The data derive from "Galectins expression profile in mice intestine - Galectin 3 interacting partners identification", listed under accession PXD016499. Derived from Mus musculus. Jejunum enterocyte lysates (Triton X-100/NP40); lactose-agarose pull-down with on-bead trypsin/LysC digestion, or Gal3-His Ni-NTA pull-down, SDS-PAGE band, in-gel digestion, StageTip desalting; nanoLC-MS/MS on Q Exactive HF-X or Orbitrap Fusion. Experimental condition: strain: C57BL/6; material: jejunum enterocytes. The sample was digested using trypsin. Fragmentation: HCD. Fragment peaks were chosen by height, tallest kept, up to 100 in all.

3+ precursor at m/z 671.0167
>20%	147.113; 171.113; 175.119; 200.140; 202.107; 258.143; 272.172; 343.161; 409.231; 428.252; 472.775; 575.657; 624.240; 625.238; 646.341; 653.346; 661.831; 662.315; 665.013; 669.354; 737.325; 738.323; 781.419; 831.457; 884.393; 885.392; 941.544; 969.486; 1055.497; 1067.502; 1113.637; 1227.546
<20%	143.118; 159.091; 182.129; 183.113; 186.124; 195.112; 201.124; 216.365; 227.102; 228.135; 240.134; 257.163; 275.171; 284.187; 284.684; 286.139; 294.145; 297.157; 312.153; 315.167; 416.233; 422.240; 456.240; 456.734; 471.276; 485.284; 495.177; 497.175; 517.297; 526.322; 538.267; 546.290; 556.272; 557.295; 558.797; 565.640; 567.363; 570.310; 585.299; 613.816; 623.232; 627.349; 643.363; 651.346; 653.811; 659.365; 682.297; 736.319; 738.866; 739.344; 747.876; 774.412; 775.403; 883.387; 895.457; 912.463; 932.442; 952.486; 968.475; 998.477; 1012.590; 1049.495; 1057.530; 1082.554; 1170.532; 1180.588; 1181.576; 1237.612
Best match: [Acetyl]-EDLRLPEGDLGKEIEQK
Confidence: 50%
Observed mass: 2010.028 Da
Matched peaks: 1067.502 (b9) | 831.457 (y7) | 575.657 (y15+++) | 472.775 (y8++) | 665.013 (precursor-H2O+++) | 646.341 (y5) | 147.113 (y1) | 428.252 (internal-LGKE) | 343.161 (internal-GDLG) | 669.354 (b5) | 258.143 (y2-NH3) | 315.167 (internal-GKE) | 275.171 (y2) | 556.272 (b4) | 286.139 (internal-GDL) | 1237.612 (b11) | 1180.588 (b10) | 895.457 (b7) | 651.346 (b5-H2O) | 747.876 (b13++) | 257.163 (y2-H2O) | 416.233 (y7++) | 952.486 (b8) | 558.797 (y10++) | 517.297 (y4) | 738.866 (b13-H2O++) | 297.157 (internal-GKE-H2O) | 538.267 (b4-H2O) | 1049.495 (b9-H2O)